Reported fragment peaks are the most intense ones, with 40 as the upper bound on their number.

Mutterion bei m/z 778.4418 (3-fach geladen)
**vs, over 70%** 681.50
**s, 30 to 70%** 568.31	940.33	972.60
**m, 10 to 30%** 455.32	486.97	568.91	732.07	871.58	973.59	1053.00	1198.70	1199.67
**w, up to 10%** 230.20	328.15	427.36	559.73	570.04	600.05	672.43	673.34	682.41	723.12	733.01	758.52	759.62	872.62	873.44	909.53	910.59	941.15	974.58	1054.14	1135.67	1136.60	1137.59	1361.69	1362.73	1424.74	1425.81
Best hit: [TMT6plex]-LVNTTITPEPEPK[TMT6plex]PQPN
Chance of being right: 90%
Mods: a TMT 6/10/11-plex tag on the N-terminus and a TMT 6/10/11-plex tag on K13; Calculated monoisotopic mass: 2332.3044 Da; Intensity explained: 87%; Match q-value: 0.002; From protein: Leucine zipper protein 1 (LUZP1, Q86V48); Position in protein: 673-689; Species: Homo sapiens; Observed mass: 2332.304 Da; Peptide ends: one end was not made by the enzyme; Order taken from the database: L1-T5, P8-E9, P10-E11, P12-K13, P14-Q15, P16-N17
Fragment ions:
mz,ion
230.20,y2+
455.32,y4+
486.97,b7++
568.31,y8++
600.05,b9++
681.50,y10++
723.12,y11-H2O++
732.07,y11++
758.52,b5+
759.62,b5+ 13C
871.58,b6+
872.62,b6+ 13C
909.53,y6+
910.59,y6+ 13C
940.33,b13++
972.60,b7+
973.59,b7+ 13C
1053.00,b15++
1135.67,y8+
1136.60,y8+ 13C
1198.70,b9+
1199.67,b9+ 13C
1361.69,y10+
1362.73,y10+ 13C
1424.74,b11+
1425.81,b11+ 13C

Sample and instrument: Organism: Homo sapiens. The sample: fraction: 5. Enzymatic digestion was performed using trypsin. Tandem mass spectra were obtained on Orbitrap Fusion Lumos by means of CID fragmentation. Low-resolution MS/MS; allow 0.5 m/z on fragment masses.